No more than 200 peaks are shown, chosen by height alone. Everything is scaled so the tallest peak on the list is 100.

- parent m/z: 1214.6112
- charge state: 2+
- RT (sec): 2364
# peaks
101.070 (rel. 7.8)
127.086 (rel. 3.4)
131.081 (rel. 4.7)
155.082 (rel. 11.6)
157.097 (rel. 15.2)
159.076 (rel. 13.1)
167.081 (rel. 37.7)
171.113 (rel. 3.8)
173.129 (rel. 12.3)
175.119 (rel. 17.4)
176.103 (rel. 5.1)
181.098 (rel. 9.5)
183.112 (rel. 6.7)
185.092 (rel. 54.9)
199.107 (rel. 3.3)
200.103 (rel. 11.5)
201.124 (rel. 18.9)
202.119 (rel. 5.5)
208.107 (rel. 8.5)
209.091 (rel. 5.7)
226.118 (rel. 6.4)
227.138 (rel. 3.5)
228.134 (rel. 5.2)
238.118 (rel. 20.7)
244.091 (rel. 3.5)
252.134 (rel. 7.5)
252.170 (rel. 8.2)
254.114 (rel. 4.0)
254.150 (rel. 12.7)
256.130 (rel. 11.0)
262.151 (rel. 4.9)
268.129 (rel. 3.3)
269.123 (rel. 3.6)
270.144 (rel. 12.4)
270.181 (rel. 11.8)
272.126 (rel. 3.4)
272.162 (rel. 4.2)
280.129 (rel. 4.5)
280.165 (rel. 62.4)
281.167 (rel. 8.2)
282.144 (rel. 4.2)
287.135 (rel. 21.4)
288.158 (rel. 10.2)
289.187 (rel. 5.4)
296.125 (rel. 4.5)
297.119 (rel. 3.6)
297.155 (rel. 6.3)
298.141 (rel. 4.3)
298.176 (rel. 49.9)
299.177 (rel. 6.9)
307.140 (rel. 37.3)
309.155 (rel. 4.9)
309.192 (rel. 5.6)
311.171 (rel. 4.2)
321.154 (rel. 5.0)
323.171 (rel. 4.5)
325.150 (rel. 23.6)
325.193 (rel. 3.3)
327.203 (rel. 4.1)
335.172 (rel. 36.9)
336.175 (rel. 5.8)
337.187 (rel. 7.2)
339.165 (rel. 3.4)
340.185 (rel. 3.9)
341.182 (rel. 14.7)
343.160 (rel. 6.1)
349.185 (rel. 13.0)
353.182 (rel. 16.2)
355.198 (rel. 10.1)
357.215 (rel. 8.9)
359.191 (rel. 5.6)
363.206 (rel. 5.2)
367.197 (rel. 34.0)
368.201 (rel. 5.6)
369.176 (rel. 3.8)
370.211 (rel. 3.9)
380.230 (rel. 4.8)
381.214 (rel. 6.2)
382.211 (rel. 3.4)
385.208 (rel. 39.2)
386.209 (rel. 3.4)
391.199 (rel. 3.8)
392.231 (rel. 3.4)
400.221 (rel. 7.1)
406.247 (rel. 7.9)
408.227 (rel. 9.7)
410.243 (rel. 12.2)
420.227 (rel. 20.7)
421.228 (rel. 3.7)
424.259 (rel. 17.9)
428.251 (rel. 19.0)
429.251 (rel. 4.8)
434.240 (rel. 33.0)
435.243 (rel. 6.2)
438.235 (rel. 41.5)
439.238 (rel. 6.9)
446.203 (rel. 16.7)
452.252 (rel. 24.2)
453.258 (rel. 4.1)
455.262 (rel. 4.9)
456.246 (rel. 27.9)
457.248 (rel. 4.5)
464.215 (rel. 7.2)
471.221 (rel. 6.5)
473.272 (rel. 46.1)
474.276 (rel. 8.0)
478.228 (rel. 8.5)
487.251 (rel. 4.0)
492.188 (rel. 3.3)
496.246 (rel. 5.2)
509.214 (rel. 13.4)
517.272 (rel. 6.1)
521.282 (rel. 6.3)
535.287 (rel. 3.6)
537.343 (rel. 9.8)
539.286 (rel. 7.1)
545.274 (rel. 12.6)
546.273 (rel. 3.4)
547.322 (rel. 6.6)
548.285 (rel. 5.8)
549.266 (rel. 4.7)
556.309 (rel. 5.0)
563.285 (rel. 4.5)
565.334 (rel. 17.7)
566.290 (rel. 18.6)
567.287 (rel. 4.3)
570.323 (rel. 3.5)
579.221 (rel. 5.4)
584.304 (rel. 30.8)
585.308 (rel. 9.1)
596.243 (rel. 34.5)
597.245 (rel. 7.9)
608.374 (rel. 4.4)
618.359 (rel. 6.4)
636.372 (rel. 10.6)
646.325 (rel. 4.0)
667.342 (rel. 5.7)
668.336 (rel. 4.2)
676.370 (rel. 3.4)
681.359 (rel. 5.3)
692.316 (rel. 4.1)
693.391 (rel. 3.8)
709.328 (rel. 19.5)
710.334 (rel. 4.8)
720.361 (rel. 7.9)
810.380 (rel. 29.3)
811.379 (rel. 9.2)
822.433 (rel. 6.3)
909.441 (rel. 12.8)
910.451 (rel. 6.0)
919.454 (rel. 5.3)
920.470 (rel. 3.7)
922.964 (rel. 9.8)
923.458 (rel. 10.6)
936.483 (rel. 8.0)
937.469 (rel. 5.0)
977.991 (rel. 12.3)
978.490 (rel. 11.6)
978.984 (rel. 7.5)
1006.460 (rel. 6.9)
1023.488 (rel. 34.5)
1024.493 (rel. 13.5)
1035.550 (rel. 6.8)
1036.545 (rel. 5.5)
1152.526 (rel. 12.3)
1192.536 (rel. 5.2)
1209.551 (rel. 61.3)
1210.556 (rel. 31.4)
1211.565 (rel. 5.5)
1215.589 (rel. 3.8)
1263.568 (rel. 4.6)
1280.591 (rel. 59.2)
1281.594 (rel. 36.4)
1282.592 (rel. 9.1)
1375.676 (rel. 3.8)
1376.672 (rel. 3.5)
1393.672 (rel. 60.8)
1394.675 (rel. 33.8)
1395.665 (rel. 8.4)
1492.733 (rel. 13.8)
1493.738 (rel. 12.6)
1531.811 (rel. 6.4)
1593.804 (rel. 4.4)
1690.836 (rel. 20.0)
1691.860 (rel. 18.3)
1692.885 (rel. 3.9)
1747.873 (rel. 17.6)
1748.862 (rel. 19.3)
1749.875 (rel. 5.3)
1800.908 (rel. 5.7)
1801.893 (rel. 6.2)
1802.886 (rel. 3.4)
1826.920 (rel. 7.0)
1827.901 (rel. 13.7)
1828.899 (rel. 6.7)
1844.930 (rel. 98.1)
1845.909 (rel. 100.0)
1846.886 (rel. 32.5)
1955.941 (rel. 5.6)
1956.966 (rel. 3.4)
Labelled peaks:
y1: 175.119
y2: 262.151
y3: 349.185
y4: 509.214
y5: 596.243
y6: 709.328
y7: 810.380
y8: 909.441
y9: 1023.488
y10: 1152.526
y11: 1209.551
y12: 1280.591
y13: 1393.672
y14: 1492.733
y15: 1593.804
y16: 1690.836
y17: 1747.873
y18: 1844.930
y18++: 922.964
b2: 185.092
b3: 298.176
b4: 385.208
b5: 456.246
b6: 584.304
b7: 681.359
b10: 936.483
b11: 1035.550
y4-NH3: 492.188
y5-NH3: 579.221
y9-NH3: 1006.460
y11-NH3: 1192.536
y12-NH3: 1263.568
y13-H2O: 1375.676
y18-H2O: 1826.920
y18-NH3: 1827.901
y19-NH3: 1955.941
y19-H2O++: 977.991
b2-H2O: 167.081
b3-H2O: 280.165
b4-H2O: 367.197
b5-H2O: 438.235
b6-H2O: 566.290
b8-H2O: 720.361
b10-NH3: 919.454
a2: 157.097
a3: 270.181
a4: 357.215
a5: 428.251
a6: 556.309
int(PG-CO): 127.086
int(SA-CO): 131.081
int(PG): 155.082
int(SA): 159.076
int(PT-CO): 171.113
int(SL-CO): 173.129
int(PT-H2O): 181.098
int(SL-H2O): 183.112
int(PT): 199.107
int(AQ): 200.103
int(SL): 201.124
int(QP): 226.118
int(GPT-H2O): 238.118
int(EN): 244.091
int(PGP): 252.134
int(LSA-H2O): 254.150
int(GPT): 256.130
int(SAQ-H2O): 269.123
int(SLS-H2O): 270.144
int(LSA): 272.162
int(SAQ): 287.135
int(SLS): 288.158
int(AQP): 297.155
int(ENV-H2O): 325.150
int(ENV): 343.160
int(PGPT): 353.182
int(GPTV): 355.198
int(SLSA): 359.191
int(LSAQ): 400.221
int(PGPTV): 452.252
int(PGPTVL): 565.334
Imm-Q: 101.070
b3-H2O 13C: 281.167
b3 13C: 299.177
b4-H2O 13C: 368.201
b4 13C: 386.209
a5 13C: 429.251
b5-H2O 13C: 439.238
int(PGPTV) 13C: 453.258
b5 13C: 457.248
b6 13C: 585.308
y5 13C: 597.245
y6 13C: 710.334
y7 13C: 811.379
y8 13C: 910.451
y18++ 13C: 923.458
y19-H2O++ 13C: 978.490
y19-H2O++ 13C2: 978.984
y9 13C: 1024.493
b11 13C: 1036.545
y11 13C: 1210.556
y11 13C2: 1211.565
y12 13C: 1281.594
y12 13C2: 1282.592
y13-H2O 13C: 1376.672
y13 13C: 1394.675
y14 13C: 1493.738
y17 13C: 1748.862
y17 13C2: 1749.875
y18-NH3 13C: 1828.899
Proposed sequence: PSLSAQPGPTVLAGENVTLSC(cam)SSR 99%
PTMs: carbamidomethylation on C21
Precursor error: +0.6 ppm
Bond coverage: 22 of 23
Measured neutral mass: 2427.208 Da
Order not fixed by the main ion series: P1-S2

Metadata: Sample conditions: run type: standard. Frag. method: HCD. These are synthetic peptides, not a digest.